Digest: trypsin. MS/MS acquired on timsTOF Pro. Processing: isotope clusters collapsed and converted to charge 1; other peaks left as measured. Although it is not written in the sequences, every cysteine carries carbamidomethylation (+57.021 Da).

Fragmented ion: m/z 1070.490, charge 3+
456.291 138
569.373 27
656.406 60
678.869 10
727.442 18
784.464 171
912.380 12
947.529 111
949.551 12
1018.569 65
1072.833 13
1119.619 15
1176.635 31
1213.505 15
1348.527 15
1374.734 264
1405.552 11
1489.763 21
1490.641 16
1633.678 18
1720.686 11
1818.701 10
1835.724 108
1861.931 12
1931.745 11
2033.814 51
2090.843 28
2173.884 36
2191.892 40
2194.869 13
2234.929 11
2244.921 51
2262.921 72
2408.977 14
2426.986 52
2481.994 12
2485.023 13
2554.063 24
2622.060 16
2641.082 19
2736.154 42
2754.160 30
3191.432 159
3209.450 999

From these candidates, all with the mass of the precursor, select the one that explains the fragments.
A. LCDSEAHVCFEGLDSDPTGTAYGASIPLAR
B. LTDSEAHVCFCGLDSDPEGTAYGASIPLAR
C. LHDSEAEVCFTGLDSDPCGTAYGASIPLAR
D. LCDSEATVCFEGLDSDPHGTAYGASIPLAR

A - LCDSEAHVCFEGLDSDPTGTAYGASIPLAR. Ion types: b and y; matched: 26 for A, 18 for B, 17 for C and 17 for D.

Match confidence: firm, 99%
Assigned peaks: 456.291: y4; 569.373: y5; 656.406: y6; 678.869: y14-H2O²⁺; 727.442: y7; 784.464: y8; 912.380: b8; 947.529: y9; 1018.569: y10; 1119.619: y11; 1176.635: y12; 1213.505: b22²⁺; 1348.527: b11; 1374.734: y14; 1405.552: b12; 1489.763: y15; 1633.678: b14; 1720.686: b15; 1835.724: b16; 1861.931: y19; 2033.814: b18; 2090.843: b19; 2173.884: b20-H2O; 2191.892: b20; 2234.929: a21; 2244.921: b21-H2O; 2262.921: b21; 2554.063: b24; 2641.082: b25; 2736.154: b26-H2O; 2754.160: b26; 3209.450: p